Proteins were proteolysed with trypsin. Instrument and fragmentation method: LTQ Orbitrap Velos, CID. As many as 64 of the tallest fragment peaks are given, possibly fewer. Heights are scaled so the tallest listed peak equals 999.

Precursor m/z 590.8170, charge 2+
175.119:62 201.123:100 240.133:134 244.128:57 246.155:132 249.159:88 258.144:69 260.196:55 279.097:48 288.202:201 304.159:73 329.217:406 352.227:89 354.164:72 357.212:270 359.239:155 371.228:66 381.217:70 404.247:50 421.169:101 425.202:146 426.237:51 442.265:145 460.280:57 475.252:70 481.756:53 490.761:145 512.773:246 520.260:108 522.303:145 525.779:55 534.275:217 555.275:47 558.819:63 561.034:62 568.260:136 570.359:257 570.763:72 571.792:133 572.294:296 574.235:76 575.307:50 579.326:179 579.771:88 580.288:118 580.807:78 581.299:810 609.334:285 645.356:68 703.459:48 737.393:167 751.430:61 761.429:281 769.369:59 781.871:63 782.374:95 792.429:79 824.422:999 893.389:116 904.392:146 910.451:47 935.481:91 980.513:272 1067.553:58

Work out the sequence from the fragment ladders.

In neutral form, the 2+ precursor at m/z 590.8170 has a mass of 1179.619 Da.

Beginning at water plus a proton (19.018), read the y ions from the C-terminus:
y1 175.119: +156.101 = R
y2 246.155: +71.036 = A
y3 359.239: +113.084 = L/I
y4 522.303: +163.064 = Y
y5 609.334: +87.031 = S
y6 737.393: +128.059 = Q
y7 824.422: +87.029 = S
y(n) 980.513: +156.091 = a gap (could be R, or G + V, in either order)
y(n) 1067.553: +87.040 = S
Beyond the last y ion, up to the whole peptide (MH+): 113.07 = L/I

From a start of one proton (1.007), the b ions read from the N-terminal end:
b2 201.123: +200.116 = a gap (could be L/I + S, or T + V, in either order)
b3 258.144: +57.021 = G
b4 357.212: +99.068 = V
b(n) 935.481: +578.269 = residues left unassigned
MH+ minus water minus the last b ion: 227.14 = a gap (could be A + R, or L/I + N, or Q + V, in either order)

Matched peptide: ISGVSQSYIAR. Calculated mass: 1179.625 Da. These steps cannot tell L from I.

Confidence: 99%
Marked peaks:
y1: 175.119
b2: 201.123
b3-H2O: 240.133
internal SGV: 244.128
y2: 246.155
b3: 258.144
a4: 329.217
b4: 357.212
y3: 359.239
b5-H2O: 426.237
y9-H2O++: 481.756
y9++: 490.761
y4: 522.303
y10++: 534.275
b6-NH3: 555.275
y5: 609.334
y6: 737.393
y7: 824.422
b9: 935.481
y9: 980.513
y10: 1067.553